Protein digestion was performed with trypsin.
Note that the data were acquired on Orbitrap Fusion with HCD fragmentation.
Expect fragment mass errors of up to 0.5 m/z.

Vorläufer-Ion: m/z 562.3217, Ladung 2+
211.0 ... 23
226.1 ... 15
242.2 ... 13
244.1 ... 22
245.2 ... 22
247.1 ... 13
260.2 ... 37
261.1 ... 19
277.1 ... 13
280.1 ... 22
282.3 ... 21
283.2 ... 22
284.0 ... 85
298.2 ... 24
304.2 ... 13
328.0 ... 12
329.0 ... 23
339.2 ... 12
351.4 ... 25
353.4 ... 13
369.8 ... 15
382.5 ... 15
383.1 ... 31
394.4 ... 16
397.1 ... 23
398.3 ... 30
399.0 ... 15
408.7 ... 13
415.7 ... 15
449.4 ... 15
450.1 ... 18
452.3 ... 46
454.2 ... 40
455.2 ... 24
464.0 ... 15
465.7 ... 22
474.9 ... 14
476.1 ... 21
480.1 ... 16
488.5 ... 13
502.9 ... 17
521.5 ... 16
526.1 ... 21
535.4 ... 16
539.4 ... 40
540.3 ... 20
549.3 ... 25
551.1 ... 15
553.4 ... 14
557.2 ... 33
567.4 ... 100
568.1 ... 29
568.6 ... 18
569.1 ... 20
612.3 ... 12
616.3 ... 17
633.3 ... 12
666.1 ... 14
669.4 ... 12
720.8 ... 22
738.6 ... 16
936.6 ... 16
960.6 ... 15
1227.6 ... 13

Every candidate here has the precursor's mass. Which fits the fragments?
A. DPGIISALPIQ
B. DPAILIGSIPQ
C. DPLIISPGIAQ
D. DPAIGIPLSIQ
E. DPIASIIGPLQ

Best fit: D

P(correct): 0.95
Peak identities:
260.2 → y(2)
284.0 → b(3)
397.1 → b(4)
454.2 → b(5)
549.3 → b(6)-H2O
553.4 → prec-H2O^2
557.2 → y(5)
567.4 → b(6)